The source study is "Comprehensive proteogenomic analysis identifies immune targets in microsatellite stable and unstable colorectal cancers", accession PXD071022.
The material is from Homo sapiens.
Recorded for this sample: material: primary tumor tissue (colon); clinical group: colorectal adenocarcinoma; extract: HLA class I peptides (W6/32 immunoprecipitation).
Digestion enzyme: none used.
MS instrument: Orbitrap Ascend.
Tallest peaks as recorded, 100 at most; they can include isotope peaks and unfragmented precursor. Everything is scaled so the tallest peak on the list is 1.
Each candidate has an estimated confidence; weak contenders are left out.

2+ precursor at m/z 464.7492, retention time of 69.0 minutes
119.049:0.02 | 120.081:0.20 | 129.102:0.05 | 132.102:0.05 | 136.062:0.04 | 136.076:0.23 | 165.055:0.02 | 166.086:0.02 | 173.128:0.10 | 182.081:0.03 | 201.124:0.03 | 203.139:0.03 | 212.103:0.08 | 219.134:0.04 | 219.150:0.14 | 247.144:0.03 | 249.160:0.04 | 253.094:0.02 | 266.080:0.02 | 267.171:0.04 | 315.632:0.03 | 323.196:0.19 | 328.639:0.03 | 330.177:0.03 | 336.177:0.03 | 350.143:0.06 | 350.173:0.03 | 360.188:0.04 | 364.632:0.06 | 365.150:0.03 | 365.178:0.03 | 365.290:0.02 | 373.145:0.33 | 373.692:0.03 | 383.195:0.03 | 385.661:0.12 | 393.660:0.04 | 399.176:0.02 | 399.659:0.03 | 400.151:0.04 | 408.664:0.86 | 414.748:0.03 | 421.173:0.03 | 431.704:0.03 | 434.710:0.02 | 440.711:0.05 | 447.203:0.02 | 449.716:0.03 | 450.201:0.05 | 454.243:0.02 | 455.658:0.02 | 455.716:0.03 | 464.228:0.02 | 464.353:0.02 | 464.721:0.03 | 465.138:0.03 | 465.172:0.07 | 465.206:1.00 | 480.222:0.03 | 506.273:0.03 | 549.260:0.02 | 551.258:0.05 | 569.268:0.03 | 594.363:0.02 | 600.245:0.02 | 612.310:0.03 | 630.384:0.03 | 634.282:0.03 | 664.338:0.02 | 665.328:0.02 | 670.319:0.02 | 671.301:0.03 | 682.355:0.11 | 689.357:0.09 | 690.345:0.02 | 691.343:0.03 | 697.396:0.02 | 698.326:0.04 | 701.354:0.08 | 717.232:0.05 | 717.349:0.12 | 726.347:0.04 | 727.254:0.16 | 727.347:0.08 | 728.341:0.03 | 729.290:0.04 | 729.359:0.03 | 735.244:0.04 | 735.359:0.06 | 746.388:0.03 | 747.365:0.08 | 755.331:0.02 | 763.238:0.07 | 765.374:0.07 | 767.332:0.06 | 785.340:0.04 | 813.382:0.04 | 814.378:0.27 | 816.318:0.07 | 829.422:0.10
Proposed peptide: VFLDHNAL
Conf.: good
Cleavages seen: 7 of 7; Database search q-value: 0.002; Taxon: Homo sapiens; Measured neutral mass: 927.484 Da; Order not fixed by the main ion series: none
Explained peaks: 132.102 is y1, 203.139 is y2, 454.243 is y4, 569.268 is y5, 682.355 is y6, 829.422 is y7, 247.144 is b2, 612.310 is b5, 551.258 is y5-H2O, 664.338 is y6-H2O, 665.328 is y6-NH3, 219.150 is a2, 120.081 is Imm-F